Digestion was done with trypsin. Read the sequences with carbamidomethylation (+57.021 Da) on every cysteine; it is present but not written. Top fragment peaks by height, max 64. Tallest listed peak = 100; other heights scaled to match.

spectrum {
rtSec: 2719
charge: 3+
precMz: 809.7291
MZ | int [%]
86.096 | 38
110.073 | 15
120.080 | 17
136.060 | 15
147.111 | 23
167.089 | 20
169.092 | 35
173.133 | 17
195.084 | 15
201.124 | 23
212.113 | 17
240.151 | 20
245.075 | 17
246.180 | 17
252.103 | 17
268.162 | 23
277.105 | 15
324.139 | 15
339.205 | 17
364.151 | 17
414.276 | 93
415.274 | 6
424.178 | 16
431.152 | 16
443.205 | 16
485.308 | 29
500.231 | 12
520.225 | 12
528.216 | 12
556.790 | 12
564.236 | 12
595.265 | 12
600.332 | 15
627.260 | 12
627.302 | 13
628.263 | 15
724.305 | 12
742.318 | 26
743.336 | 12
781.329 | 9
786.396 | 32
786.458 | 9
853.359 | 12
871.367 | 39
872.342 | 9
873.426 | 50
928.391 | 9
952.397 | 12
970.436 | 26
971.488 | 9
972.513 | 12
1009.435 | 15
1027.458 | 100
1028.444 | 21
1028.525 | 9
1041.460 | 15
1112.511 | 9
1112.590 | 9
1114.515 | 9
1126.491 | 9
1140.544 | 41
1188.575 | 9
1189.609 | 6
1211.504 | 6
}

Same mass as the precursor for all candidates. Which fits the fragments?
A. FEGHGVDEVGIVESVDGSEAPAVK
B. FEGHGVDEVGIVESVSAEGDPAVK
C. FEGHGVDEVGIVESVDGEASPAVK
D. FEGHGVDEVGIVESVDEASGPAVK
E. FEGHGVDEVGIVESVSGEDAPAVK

(E)

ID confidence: firm, 99%
Fragment matches: 147.111 y1+, 246.180 y2+, 414.276 y4+, 485.308 y5+, 600.332 y6+, 786.396 y8+, 873.426 y9+, 972.513 y10+, 1188.575 y12+, 528.216 b5+, 627.302 b6+, 742.318 b7+, 871.367 b8+, 970.436 b9+, 1027.458 b10+, 1140.544 b11+, 724.305 b7-H2O+, 853.359 b8-H2O+, 952.397 b9-H2O+, 1009.435 b10-H2O+, 500.231 a5+, 195.084 int. GH, 245.075 int. DE, 268.162 int. PAV, 339.205 int. APAV, 86.096 immonium L/I, 110.073 immonium H, 120.080 immonium F, 415.274 y4+ 13C